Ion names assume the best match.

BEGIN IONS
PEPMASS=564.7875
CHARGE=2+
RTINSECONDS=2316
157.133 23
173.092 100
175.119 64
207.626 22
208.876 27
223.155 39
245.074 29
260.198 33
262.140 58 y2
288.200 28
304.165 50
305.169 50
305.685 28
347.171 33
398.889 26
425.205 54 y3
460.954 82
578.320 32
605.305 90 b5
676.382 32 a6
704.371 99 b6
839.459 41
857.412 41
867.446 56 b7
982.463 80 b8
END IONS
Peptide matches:
- RVDAYVYDK (firm)
Formula: C51H77N13O16
Theoretical neutral mass: 1127.5611 Da
Mass error: -0.6 ppm
Explained intensity: 39%
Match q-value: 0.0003
Protein match: Uncharacterized protein aq_1917 (aq_1917, O67748)
Protein positions: 154-162
Species: Aquifex aeolicus

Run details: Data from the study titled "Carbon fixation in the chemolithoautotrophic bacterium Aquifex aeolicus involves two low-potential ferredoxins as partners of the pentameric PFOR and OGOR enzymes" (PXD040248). Material from Aquifex aeolicus was analysed. Shotgun proteomic profiling of the chemolithoautotrophic hyperthermophile Aquifex aeolicus grown on hydrogen, thiosulfate and CO2, to check which carbon fixation enzymes (reverse TCA cycle, putative Wood-Ljungdahl-like pathway) are produced. These two runs are duplicate total-protein extracts prepared with the S-Trap method; there is no experimental contrast. Proteolytic enzyme: trypsin. How were the spectra acquired? On Q Exactive, using HCD.